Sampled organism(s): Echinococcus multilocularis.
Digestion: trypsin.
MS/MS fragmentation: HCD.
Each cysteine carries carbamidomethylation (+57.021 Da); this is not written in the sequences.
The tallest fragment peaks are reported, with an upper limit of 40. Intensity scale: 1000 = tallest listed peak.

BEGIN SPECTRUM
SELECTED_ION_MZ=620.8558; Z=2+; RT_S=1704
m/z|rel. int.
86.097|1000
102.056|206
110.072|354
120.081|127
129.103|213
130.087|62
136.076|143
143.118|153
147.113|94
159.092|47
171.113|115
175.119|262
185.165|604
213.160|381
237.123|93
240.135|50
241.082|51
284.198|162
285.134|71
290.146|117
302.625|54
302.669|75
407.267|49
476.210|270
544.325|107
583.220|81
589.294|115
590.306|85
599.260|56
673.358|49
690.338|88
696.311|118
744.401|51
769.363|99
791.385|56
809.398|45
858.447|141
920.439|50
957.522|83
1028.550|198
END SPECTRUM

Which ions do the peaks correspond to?
imm L/I (86.097), imm E (102.056), imm H (110.072), imm F (120.081), y(1)-H2O (129.103), y(1)-NH3 (130.087), y(1) (147.113), a(2) (185.165), b(2) (213.160), b(3) (284.198), internal HF (285.134), y(3) (407.267), y(4) (544.325), y(5) (673.358), y(6) (744.401), y(7) (858.447), y(8) (957.522), y(9) (1028.550)

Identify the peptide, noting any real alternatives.
IVAVNAEHFLK (prob. 99%)
Probably co-isolated: LGHCDLIEETTIGEDR (3+), giving b(2) (171.113), y(1) (175.119), y(2) (290.146), y(4) (476.210), y(5) (589.294), y(6) (690.338), b(6) (696.311), y(7) (791.385), b(7) (809.398), y(8) (920.439)